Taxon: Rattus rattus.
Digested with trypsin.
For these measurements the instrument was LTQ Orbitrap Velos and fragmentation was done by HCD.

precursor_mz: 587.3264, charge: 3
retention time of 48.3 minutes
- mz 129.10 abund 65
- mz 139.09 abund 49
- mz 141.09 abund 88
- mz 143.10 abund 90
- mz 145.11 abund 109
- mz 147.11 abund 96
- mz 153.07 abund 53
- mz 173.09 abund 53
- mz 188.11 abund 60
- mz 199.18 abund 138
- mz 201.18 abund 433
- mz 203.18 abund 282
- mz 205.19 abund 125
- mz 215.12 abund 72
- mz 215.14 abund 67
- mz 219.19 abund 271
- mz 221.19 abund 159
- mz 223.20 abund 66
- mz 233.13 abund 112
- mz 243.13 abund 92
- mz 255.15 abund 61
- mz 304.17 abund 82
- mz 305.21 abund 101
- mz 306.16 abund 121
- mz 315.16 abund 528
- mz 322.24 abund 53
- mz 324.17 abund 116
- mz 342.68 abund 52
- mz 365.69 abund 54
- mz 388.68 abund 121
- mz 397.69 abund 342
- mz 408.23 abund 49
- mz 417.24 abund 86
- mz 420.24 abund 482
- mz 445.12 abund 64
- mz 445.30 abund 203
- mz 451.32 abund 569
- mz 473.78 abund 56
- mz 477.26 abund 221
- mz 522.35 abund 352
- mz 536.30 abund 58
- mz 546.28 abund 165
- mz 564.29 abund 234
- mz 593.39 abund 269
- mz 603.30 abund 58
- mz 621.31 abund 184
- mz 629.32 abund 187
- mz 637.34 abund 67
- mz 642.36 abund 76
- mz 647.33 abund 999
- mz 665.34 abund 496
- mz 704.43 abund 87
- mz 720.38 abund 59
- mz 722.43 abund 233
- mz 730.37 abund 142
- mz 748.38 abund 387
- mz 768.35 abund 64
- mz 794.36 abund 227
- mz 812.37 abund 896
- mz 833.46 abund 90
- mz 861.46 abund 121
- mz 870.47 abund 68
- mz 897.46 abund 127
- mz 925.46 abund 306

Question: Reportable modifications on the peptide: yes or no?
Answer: Yes, record an iTRAQ 8-plex tag on the N-terminus, oxidation on M5 and an iTRAQ 8-plex tag on K11.

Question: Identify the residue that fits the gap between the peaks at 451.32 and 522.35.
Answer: Taking the difference yields 71.03, in agreement with alanine (A), residue mass 71.04.

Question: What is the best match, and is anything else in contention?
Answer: (itraq8)-DGSTM(ox)LIEAAK(itraq8)
Probability correct: 0.99

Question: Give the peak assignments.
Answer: 451.32 y1, 522.35 y2, 593.39 y3, 722.43 y4, 642.36 y9 2+, 420.24 b1, 477.26 b2, 564.29 b3, 665.34 b4, 812.37 b5, 925.46 b6, 704.43 y4-H2O, 546.28 b3-H2O, 647.33 b4-H2O, 748.38 b5-CH4SO, 794.36 b5-H2O, 861.46 b6-CH4SO, 536.30 a3, 637.34 a4, 897.46 a6, 215.14 int IE-CO, 243.13 int IE, 305.21 intact tag